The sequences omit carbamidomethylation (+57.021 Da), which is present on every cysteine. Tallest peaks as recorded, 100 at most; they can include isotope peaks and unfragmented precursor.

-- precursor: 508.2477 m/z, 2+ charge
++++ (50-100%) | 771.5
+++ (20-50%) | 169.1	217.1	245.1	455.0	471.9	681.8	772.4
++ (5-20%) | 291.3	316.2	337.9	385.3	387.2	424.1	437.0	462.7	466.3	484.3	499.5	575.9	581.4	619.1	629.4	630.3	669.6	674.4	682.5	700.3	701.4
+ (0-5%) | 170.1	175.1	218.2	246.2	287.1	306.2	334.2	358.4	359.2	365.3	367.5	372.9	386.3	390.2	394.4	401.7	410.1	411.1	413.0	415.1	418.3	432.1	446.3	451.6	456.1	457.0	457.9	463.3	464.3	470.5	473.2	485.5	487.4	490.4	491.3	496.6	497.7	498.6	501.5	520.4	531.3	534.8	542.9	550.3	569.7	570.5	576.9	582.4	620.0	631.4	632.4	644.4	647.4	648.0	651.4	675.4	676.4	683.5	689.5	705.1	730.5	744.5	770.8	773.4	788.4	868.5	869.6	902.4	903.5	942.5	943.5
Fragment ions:
  365.3 y3
  466.3 y4
  629.4 y5
  700.3 y6
  771.5 y7
  902.4 y8
  245.1 b2
  316.2 b3
  387.2 b4
  550.3 b5
  217.1 a2
  499.5 p-H2O++
  630.3 y5 isotope
  701.4 y6 isotope
  772.4 y7 isotope
  903.5 y8 isotope
Match: LMAAYTSMK
Certainty: 99%
PTMs: none
Molecular formula: C44H74N10O13S2
Calculated mass: 1014.4878 Da
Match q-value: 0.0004
Neutral mass: 1014.481 Da
Order not shown by the fragments: S7-K9

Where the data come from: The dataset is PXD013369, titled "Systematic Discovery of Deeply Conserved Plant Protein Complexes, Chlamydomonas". The sample under study is from Chlamydomonas reinhardtii. Protease used: trypsin. Fragment m/z values are accurate only to about 0.5.